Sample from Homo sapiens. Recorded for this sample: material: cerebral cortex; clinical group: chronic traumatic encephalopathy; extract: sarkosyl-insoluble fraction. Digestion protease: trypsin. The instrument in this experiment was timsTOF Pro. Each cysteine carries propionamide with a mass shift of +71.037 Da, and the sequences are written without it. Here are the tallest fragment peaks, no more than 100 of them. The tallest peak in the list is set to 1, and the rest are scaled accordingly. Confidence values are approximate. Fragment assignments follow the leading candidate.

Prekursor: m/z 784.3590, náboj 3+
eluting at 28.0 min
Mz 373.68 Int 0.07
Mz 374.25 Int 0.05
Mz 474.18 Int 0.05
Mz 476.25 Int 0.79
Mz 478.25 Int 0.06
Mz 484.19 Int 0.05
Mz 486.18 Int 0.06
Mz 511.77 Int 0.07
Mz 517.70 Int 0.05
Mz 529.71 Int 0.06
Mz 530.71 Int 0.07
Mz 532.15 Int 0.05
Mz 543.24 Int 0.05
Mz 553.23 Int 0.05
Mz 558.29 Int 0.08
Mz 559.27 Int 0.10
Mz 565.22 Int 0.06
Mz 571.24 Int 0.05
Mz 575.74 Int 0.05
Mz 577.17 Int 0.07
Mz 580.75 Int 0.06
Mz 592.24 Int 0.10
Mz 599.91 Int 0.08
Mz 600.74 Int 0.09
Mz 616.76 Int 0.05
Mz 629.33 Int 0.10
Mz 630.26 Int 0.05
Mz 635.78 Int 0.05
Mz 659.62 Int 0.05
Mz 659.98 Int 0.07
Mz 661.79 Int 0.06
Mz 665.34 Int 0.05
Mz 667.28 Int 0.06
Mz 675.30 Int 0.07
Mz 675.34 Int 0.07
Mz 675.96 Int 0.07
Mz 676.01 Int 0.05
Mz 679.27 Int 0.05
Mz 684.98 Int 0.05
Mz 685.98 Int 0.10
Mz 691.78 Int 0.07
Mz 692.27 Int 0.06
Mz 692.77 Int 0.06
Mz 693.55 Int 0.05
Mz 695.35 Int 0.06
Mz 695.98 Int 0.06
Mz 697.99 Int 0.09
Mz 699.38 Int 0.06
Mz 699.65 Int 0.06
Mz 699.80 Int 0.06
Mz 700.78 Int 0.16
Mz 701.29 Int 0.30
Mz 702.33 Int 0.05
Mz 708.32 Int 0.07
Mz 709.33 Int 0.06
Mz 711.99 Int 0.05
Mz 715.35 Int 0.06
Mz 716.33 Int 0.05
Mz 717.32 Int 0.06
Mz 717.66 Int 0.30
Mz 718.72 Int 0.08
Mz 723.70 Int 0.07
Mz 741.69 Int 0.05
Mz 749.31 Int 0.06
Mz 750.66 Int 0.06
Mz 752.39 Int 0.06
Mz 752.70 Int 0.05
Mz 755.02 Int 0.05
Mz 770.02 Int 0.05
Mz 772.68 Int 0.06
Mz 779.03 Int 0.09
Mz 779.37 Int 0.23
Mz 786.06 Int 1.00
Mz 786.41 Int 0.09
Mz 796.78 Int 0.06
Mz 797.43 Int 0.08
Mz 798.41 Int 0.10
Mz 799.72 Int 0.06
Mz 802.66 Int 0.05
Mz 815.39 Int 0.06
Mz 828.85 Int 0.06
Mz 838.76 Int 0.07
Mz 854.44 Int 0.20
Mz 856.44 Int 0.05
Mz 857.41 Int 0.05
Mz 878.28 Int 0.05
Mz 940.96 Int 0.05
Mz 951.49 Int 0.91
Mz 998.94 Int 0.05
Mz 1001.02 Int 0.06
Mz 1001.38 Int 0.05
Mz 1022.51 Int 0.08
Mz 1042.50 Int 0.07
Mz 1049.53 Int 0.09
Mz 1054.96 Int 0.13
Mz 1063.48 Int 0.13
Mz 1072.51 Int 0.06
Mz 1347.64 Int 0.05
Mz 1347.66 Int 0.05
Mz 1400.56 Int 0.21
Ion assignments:
y11^2: 476.25
y12^2: 511.77
y6: 558.29
y7: 629.33
b13-H2O^2: 691.78
b13-NH3^2: 692.27
b13-NH3^2 13C: 692.77
b13^2: 700.78
b14^2: 749.31
y10: 854.44
y11: 951.49
y21^2: 1001.02
b9: 1001.38
y12: 1022.51
y22^2: 1049.53
b13: 1400.56
Suggested sequence: AEPPKAPEQEQAAPGPAAGGEAPK plus an iron(III) ion in place of three protons (+52.911 Da), site not determined (prob. 40%) or other (prob. 60%)
Observed mass: 2350.055 Da